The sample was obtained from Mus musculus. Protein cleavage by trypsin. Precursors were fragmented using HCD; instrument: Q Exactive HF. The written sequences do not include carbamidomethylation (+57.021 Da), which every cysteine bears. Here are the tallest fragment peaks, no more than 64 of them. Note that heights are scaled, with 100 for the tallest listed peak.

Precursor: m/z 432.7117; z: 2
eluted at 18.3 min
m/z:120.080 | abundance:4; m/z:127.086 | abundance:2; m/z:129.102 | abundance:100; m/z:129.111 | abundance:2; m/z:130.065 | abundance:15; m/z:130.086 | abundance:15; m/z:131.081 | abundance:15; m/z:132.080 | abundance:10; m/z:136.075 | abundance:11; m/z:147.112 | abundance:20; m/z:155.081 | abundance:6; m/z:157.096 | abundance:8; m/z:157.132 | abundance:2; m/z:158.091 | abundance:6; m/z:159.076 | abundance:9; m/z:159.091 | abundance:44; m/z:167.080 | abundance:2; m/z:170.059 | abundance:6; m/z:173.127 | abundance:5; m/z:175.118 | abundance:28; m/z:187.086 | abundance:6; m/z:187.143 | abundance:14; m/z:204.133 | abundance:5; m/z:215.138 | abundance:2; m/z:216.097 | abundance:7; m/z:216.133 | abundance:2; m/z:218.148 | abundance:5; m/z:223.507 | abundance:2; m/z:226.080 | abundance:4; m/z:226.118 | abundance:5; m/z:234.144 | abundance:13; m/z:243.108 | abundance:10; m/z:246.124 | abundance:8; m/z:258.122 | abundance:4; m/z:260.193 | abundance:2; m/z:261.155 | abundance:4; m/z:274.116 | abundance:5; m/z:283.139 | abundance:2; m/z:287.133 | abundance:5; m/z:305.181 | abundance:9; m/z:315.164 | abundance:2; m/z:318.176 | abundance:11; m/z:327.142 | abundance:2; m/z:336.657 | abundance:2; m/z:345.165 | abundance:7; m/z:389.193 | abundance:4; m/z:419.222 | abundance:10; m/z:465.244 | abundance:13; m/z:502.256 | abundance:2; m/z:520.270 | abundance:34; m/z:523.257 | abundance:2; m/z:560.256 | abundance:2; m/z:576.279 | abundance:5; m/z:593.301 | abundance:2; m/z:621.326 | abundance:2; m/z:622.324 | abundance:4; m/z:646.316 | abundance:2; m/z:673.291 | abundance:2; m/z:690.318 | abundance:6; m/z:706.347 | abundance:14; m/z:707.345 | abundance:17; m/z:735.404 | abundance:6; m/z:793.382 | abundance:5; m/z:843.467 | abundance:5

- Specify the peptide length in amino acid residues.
  A total of 8 residues.

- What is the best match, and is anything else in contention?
  ASWTNASK
Estimated confidence: almost certain, 99%
Not ruled out: none

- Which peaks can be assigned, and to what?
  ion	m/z
y1	147.112
y2	234.144
y3	305.181
y4	419.222
y5	520.270
y6	706.347
y7	793.382
b2	159.076
y1-H2O	129.102
y1-NH3	130.086
y2-H2O	216.133
y5-H2O	502.256
y6-NH3²⁺	345.165
b3-H2O	327.142
a2	131.081
int(TNA)	287.133
Imm-W	159.091
Probable second peptide in the scan: GVNQFGNK/2 at m/z 432.22, with b2 157.096, y2 261.155, y3 318.176, y4 465.244, y5 593.301, y6 707.345